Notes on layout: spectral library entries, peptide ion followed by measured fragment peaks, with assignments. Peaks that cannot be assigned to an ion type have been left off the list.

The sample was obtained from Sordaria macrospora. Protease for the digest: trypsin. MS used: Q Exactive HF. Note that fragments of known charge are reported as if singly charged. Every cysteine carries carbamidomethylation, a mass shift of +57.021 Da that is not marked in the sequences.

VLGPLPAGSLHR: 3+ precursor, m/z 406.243
86.097/27 [Imm-L/I]|110.072/5 [Imm-H]|127.087/12 [int GP-28]|141.102/3 [int PA-28]|155.081/26 [int GP]|
169.097/3 [int PA]|173.129/2 [int SL-28]|175.119/7 [y_1]|183.149/8 [int PL-28]|185.165/25 [a_2]|
201.123/3 [int SL]|211.144/3 [int PL]|213.159/6 [b_2]|268.165/8 [int LGP]|312.179/2 [y_2]|
425.260/2 [y_3]|480.317/1 [b_5]|502.784/2 [y_10^2]|512.295/2 [y_4]|569.314/12 [y_5]|
640.354/14 [y_6]|720.377/2 [y_7-17]|737.405/100 [y_7]|850.491/5 [y_8]
Certainty: near certain

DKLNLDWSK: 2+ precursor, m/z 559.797
84.081/31 [Imm-K-17]|86.097/44 [Imm-L/I]|129.102/100 [y_1-18]|130.086/25 [y_1-17]|147.113/35 [y_1]|
159.092/13 [Imm-W]|200.140/5 [int LN-28]|216.134/9 [a_2]|226.119/47 [b_2-18]|227.101/8 [b_2-17]|
228.135/12 [int LN]|234.144/22 [y_2]|244.128/28 [b_2]|339.201/15 [b_3-18]|343.163/9 [int NLD]|
357.213/15 [b_3]|420.222/36 [y_3]|493.765/4 [y_8-17^2]|502.282/17 [y_8^2]|535.248/16 [y_4]|
550.788/10 [parent-18^2]|551.283/11 [parent-17^2]|648.334/15 [y_5]|699.366/4 [b_6]|762.378/49 [y_6]|
875.462/60 [y_7]
Certainty: near certain